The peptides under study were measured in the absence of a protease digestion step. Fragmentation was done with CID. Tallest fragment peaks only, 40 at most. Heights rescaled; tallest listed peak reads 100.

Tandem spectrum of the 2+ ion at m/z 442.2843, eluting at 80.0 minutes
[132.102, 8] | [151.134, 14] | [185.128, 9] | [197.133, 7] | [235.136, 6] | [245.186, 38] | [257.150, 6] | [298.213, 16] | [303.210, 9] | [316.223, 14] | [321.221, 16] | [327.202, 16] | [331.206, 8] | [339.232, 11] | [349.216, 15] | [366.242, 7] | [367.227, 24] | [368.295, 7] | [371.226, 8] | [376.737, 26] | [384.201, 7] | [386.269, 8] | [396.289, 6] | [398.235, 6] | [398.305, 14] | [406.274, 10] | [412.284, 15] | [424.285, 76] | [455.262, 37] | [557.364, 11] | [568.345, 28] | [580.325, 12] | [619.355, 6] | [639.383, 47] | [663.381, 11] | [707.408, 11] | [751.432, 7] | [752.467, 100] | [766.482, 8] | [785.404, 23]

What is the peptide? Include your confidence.
ALAAQLALL
Probability correct: 90%
Next best: ALAALGAALL, 5%
Different peptides fit this precursor.

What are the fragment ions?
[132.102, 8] y1 | [151.134, 14] unassigned | [185.128, 9] b2 | [197.133, 7] unassigned | [235.136, 6] unassigned | [245.186, 38] y2 | [257.150, 6] unassigned | [298.213, 16] y3-H2O | [303.210, 9] unassigned | [316.223, 14] y3 | [321.221, 16] unassigned | [327.202, 16] b4 | [331.206, 8] unassigned | [339.232, 11] unassigned | [349.216, 15] unassigned | [366.242, 7] unassigned | [367.227, 24] unassigned | [368.295, 7] unassigned | [371.226, 8] unassigned | [376.737, 26] unassigned | [384.201, 7] unassigned | [386.269, 8] unassigned | [396.289, 6] unassigned | [398.235, 6] unassigned | [398.305, 14] unassigned | [406.274, 10] unassigned | [412.284, 15] unassigned | [424.285, 76] unassigned | [455.262, 37] b5 | [557.364, 11] y5 | [568.345, 28] b6 | [580.325, 12] unassigned | [619.355, 6] unassigned | [639.383, 47] b7 | [663.381, 11] unassigned | [707.408, 11] unassigned | [751.432, 7] unassigned | [752.467, 100] b8 | [766.482, 8] unassigned | [785.404, 23] unassigned